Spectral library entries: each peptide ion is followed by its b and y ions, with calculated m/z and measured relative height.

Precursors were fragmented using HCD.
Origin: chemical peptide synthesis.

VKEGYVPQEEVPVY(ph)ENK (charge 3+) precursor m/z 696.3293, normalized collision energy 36
147.113 [4%] y(1)
228.171 [4%] b(2)
261.156 [10%] y(2)
357.213 [3%] b(3)
390.198 [3%] y(3)
415.178 [43%] y(6)²⁺
451.243 [1%] b(8)²⁺
577.298 [19%] b(5)
633.228 [24%] y(4)
676.366 [33%] b(6)
732.296 [15%] y(5)
773.419 [3%] b(7)
829.349 [100%] y(6)
901.478 [6%] b(8)
928.418 [11%] y(7)
1030.520 [6%] b(9)
1057.460 [1%] y(8)
1159.563 [13%] b(10)
1186.503 [1%] y(9)
1258.631 [3%] b(11)

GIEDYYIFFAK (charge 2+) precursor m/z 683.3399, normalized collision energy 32
147.113 [17%] y(1)
171.113 [86%] b(2)
218.150 [37%] y(2)
300.155 [10%] b(3)
365.218 [59%] y(3)
415.182 [10%] b(4)
512.287 [100%] y(4)
578.246 [5%] b(5)
625.371 [59%] y(5)
741.309 [2%] b(6)
788.434 [64%] y(6)
854.393 [1%] b(7)
951.497 [42%] y(7)
1066.524 [54%] y(8)
1195.567 [71%] y(9)

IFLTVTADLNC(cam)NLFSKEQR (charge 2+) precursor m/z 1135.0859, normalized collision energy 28
175.119 [28%] y(1)
261.160 [74%] b(2)
303.178 [54%] y(2)
374.244 [33%] b(3)
432.220 [53%] y(3)
475.292 [43%] b(4)
560.315 [19%] y(4)
574.360 [34%] b(5)
647.347 [86%] y(5)
675.408 [18%] b(6)
794.416 [59%] y(6)
797.886 [10%] y(13)²⁺
848.410 [71%] y(14)²⁺
861.472 [46%] b(8)
897.944 [34%] y(15)²⁺
907.500 [18%] y(7)
948.468 [100%] y(16)²⁺
974.556 [9%] b(9)
1005.010 [97%] y(17)²⁺
1021.543 [32%] y(8)
1078.544 [43%] y(18)²⁺
1088.599 [7%] b(10)
1181.573 [51%] y(9)
1295.616 [81%] y(10)
1408.700 [87%] y(11)
1475.756 [6%] b(13)
1523.727 [69%] y(12)
1594.764 [44%] y(13)
1695.812 [76%] y(14)
1794.880 [10%] y(15)

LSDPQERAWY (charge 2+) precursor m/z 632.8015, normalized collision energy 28
182.081 [17%] y(1)
201.123 [17%] b(2)
316.150 [13%] b(3)
368.160 [8%] y(2)
413.203 [1%] b(4)
449.225 [4%] b(8)²⁺
475.230 [92%] y(7)²⁺
532.743 [15%] y(8)²⁺
541.262 [2%] b(5)
542.265 [14%] b(9)²⁺
576.259 [2%] y(9)²⁺
595.299 [9%] y(4)
670.304 [2%] b(6)
724.341 [14%] y(5)
826.405 [5%] b(7)
852.400 [14%] y(6)
897.442 [21%] b(8)
949.453 [100%] y(7)
1064.480 [33%] y(8)
1083.522 [13%] b(9)
1151.512 [28%] y(9)

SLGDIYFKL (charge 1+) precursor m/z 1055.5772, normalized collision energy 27
201.123 [4%] b(2)
258.145 [3%] b(3)
260.197 [44%] y(2)
373.172 [55%] b(4)
407.265 [71%] y(3)
486.256 [53%] b(5)
570.329 [100%] y(4)
649.319 [92%] b(6)
683.413 [50%] y(5)
796.388 [89%] b(7)
798.440 [7%] y(6)
855.461 [39%] y(7)
924.483 [52%] b(8)

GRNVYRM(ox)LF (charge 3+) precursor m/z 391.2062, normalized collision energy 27
166.086 [39%] y(1)
214.130 [3%] b(2)
279.170 [2%] y(2)
328.173 [23%] b(3)
373.706 [43%] b(6)²⁺
427.241 [18%] b(4)
447.224 [100%] b(7)²⁺
503.766 [52%] b(8)²⁺
557.795 [10%] y(8)²⁺
582.307 [10%] y(4)
590.305 [1%] b(5)
745.370 [6%] y(5)

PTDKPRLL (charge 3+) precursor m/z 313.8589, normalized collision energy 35
132.102 [4%] y(1)
199.108 [3%] b(2)
245.186 [2%] y(2)
249.674 [2%] y(4)²⁺
313.721 [2%] y(5)²⁺
314.135 [3%] b(3)
348.195 [2%] b(6)²⁺
401.287 [13%] y(3)
421.758 [1%] y(7)²⁺
498.340 [100%] y(4)
626.435 [17%] y(5)
741.462 [6%] y(6)

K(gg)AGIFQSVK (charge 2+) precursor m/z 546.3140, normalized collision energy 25
147.113 [11%] y(1)
246.181 [4%] y(2)
314.182 [32%] b(2)
333.213 [9%] y(3)
371.204 [5%] b(3)
380.211 [1%] b(6)²⁺
423.727 [1%] b(7)²⁺
461.272 [7%] y(4)
484.288 [13%] b(4)
608.340 [27%] y(5)
631.356 [5%] b(5)
721.424 [7%] y(6)
759.415 [7%] b(6)
778.446 [100%] y(7)
846.447 [5%] b(7)
849.483 [28%] y(8)
945.515 [10%] b(8)

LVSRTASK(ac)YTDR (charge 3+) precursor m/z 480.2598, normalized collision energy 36
175.119 [30%] y(1)
213.160 [7%] b(2)
290.146 [3%] y(2)
391.194 [15%] y(3)
456.293 [1%] b(4)
554.257 [23%] y(4)
570.294 [1%] y(9)²⁺
613.810 [100%] y(10)²⁺
628.378 [3%] b(6)
663.344 [54%] y(11)²⁺
715.410 [4%] b(7)
724.362 [5%] y(5)
811.394 [7%] y(6)
882.432 [6%] y(7)
885.515 [1%] b(8)
983.479 [10%] y(8)

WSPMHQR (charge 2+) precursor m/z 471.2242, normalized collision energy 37
175.119 [42%] y(1)
274.119 [4%] b(2)
286.142 [13%] y(4)²⁺
303.178 [21%] y(2)
334.668 [26%] y(5)²⁺
440.236 [55%] y(3)
571.277 [54%] y(4)
668.330 [100%] y(5)
755.362 [31%] y(6)

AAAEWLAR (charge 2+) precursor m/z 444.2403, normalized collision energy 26
143.081 [61%] b(2)
175.119 [13%] y(1)
214.119 [18%] b(3)
246.156 [18%] y(2)
273.163 [4%] y(4)²⁺
343.161 [7%] b(4)
359.240 [25%] y(3)
373.203 [3%] y(6)²⁺
529.241 [2%] b(5)
545.319 [91%] y(4)
674.362 [53%] y(5)
745.399 [100%] y(6)
816.436 [14%] y(7)

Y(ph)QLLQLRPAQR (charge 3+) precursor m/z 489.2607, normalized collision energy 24
314.188 [3%] y(5)²⁺
370.730 [7%] y(6)²⁺
372.096 [20%] b(2)
434.759 [23%] y(7)²⁺
471.267 [4%] y(4)
485.180 [6%] b(3)
491.301 [46%] y(8)²⁺
547.843 [100%] y(9)²⁺
598.264 [1%] b(4)
611.873 [6%] y(10)²⁺